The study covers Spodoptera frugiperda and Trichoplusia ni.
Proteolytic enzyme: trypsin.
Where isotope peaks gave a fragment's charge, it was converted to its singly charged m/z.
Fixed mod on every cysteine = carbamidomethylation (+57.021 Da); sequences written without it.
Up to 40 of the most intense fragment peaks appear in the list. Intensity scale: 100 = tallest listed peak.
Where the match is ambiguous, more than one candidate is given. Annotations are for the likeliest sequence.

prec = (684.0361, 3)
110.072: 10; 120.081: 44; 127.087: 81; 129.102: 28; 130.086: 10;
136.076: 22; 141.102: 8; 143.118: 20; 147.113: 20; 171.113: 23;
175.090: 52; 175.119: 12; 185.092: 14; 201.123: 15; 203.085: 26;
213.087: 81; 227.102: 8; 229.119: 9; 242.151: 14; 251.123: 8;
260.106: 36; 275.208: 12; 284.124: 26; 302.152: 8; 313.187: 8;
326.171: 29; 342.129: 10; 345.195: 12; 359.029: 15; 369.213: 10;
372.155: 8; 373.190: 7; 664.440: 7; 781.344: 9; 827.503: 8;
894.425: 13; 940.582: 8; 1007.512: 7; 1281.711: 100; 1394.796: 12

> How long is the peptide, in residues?
The peptide is 18 residues long.

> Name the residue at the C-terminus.
Lysine (K).

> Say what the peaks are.
147.113 -> y1 +K, 275.208 -> y2 +K, 664.440 -> y5 +YLI, 827.503 -> y6 +Y, 940.582 -> y7 +L, 1281.711 -> y10 +PED, 1394.796 -> y11 +L, 203.085 -> b2 +AM, 260.106 -> b3 +G, 373.190 -> b4 +L, 129.102 -> y1-H2O, 130.086 -> y1-NH3, 175.090 -> a2, 345.195 -> a4, 242.151 -> internal-GLA, 284.124 -> internal-APD, 302.152 -> internal-MGL, 326.171 -> internal-PDL, 342.129 -> internal-PED, 781.344 -> internal-PEDLYY, 136.076 -> imm. Y

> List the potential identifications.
{"AMGLAPDLPEDLYYLIKK": "firm, 99%"}

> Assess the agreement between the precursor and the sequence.
The calculated value is m/z 684.0358, and the resulting error is +0.4 ppm.

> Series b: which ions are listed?
b2, b3 and b4.

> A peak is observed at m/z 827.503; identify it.
You are looking at y6 at m/z 827.503, which corresponds to the last 6 residues (YYLIKK), charge 1+.

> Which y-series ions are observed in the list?
y1, y2, y5, y6, y7, y10 and y11.